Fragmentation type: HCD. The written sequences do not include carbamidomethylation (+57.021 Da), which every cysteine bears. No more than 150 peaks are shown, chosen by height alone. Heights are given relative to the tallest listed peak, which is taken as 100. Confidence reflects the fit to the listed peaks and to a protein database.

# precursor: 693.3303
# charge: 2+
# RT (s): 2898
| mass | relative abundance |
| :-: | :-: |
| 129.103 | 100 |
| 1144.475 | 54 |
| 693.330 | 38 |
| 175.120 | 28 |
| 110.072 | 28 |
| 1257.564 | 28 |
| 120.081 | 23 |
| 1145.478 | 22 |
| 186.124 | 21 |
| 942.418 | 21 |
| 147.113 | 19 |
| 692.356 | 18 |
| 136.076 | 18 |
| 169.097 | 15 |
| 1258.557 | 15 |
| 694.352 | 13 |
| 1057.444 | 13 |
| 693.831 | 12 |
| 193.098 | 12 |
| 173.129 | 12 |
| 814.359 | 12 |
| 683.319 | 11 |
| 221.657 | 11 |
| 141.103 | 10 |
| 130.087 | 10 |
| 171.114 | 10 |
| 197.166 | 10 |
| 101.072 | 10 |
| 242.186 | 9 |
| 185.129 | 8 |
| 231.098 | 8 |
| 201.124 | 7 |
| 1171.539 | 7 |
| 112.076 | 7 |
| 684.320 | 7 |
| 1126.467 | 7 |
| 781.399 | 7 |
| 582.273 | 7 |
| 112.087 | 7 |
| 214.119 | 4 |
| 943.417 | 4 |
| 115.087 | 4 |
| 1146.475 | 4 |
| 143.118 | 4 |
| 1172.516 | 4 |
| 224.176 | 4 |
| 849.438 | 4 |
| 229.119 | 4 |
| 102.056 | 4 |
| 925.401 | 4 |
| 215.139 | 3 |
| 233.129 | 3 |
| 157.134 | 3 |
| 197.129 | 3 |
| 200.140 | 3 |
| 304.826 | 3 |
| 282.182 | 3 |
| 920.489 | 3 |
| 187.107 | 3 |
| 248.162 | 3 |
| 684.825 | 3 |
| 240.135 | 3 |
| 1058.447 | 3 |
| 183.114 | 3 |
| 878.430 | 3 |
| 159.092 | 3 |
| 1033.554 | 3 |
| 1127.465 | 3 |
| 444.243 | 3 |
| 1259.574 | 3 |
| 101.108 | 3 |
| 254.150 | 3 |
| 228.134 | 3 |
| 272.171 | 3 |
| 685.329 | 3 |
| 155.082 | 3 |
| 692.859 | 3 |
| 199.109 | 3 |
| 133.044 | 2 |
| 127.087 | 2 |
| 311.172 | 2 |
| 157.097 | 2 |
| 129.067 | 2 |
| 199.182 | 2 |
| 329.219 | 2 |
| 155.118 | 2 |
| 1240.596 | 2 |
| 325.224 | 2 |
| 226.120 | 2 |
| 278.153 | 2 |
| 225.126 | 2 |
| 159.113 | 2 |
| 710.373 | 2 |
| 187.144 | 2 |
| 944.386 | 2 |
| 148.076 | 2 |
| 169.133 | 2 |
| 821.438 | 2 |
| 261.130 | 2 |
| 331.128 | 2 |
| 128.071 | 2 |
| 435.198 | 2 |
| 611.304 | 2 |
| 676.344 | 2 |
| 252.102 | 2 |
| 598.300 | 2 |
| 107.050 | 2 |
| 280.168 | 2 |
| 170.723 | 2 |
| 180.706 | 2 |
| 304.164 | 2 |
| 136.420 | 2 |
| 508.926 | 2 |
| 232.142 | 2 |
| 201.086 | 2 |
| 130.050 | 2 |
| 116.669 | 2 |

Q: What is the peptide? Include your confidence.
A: KLSDQMTFMER
Estimated probability: 99%
Other contenders: none

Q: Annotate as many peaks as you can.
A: 175.120 = y1 +R, 304.164 = y2 +E, 435.198 = y3 +M, 582.273 = y4 +F, 683.319 = y5 +T, 814.359 = y6 +M, 942.418 = y7 +Q, 1057.444 = y8 +D, 1144.475 = y9 +S, 1257.564 = y10 +L, 242.186 = b2 +KL, 329.219 = b3 +S, 444.243 = b4 +D, 925.401 = y7-17, 1126.467 = y9-18, 224.176 = b2-18, 101.108 = a1, 693.330 = precursor^2, 101.072 = immonium Q, 102.056 = immonium E, 112.087 = immonium R-17, 120.081 = immonium F, 684.320 = y5 M+1, 685.329 = y5 M+2, 693.831 = precursor^2 M+1, 943.417 = y7 M+1, 1058.447 = y8 M+1, 1127.465 = y9-18 M+1, 1145.478 = y9 M+1, 1146.475 = y9 M+2, 1258.557 = y10 M+1

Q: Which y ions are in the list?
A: y1, y2, y3, y4, y5, y6, y7, y8, y9 and y10.